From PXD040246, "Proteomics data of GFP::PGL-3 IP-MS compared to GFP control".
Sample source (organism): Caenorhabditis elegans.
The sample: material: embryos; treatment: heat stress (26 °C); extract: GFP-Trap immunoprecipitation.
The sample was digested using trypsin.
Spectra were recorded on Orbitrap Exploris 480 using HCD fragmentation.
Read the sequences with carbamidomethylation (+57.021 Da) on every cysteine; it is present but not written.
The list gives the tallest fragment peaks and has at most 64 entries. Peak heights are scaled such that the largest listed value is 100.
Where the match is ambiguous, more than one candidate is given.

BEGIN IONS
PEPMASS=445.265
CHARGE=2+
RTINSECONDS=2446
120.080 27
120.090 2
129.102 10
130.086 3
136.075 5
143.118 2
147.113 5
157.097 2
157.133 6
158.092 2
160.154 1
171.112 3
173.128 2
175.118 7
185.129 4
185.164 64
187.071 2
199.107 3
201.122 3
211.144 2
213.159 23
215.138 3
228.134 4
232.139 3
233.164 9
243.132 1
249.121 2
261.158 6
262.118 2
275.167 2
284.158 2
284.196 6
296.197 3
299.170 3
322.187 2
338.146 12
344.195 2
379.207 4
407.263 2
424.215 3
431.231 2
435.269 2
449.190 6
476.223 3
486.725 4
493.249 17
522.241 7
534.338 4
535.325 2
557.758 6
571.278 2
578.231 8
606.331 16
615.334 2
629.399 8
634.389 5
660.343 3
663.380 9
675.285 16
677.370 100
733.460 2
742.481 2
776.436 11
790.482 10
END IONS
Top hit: LVALNFGR
Chance of being right: 99%
Modified residues: none | Molecular formula: C41H68N12O10 | Share of listed intensity explained: 63% | Measured neutral mass: 888.515 Da | Order not shown by the fragments: none
Peak assignments:
mz,ion
175.118,y1
232.139,y2
379.207,y3
493.249,y4
606.331,y5
677.370,y6
776.436,y7
213.159,b2
284.196,b3
158.092,y1-NH3
476.223,y4-NH3
660.343,y6-NH3
185.164,a2
143.118,internal VA-CO
157.133,internal AL-CO
171.112,internal VA
185.129,internal AL
228.134,internal LN
262.118,internal NF
299.170,internal ALN
120.080,imm(F)